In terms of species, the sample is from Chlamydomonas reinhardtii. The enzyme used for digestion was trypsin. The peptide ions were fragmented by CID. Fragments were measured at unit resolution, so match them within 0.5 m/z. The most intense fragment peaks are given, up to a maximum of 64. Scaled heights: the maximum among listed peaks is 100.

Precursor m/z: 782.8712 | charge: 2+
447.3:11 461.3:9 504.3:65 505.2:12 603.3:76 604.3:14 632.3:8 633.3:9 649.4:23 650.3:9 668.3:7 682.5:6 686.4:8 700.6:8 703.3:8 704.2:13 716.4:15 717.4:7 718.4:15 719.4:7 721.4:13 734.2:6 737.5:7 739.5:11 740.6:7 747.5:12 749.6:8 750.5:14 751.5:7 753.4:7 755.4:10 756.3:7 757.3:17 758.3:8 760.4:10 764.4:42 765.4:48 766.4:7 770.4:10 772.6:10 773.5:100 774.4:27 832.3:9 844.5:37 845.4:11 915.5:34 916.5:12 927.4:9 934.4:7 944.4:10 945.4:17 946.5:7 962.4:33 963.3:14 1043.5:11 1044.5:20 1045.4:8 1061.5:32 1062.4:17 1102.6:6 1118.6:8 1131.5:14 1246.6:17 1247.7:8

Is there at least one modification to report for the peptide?
None to report.

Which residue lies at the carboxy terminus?
Arginine, R.

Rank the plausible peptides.
NGFDSEAAGIVGSQGR
Est. probability: 99%

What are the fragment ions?
y4+ 447.3, y5+ 504.3, y5+ M+1 505.2, y6+ 603.3, y6+ M+1 604.3, b6-H2O+ 632.3, b6-NH3+ 633.3, b6+ 650.3, b7-H2O+ 703.3, b7-NH3+ 704.2, y7+ 716.4, y7+ M+1 717.4, b7+ 721.4, y8+ 773.5, y8+ M+1 774.4, b9-NH3+ 832.3, y9+ 844.5, y9+ M+1 845.4, y10+ 915.5, y10+ M+1 916.5, a10+ 934.4, b10-H2O+ 944.4, b10-NH3+ 945.4, b10-NH3+ M+1 946.5, b10+ 962.4, b10+ M+1 963.3, b11-H2O+ 1043.5, y11+ or b11-NH3+ 1044.5, b11+ 1061.5, b11+ M+1 1062.4, b12+ 1118.6, y12+ 1131.5, y13+ 1246.6, y13+ M+1 1247.7

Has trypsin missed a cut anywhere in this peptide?
Zero.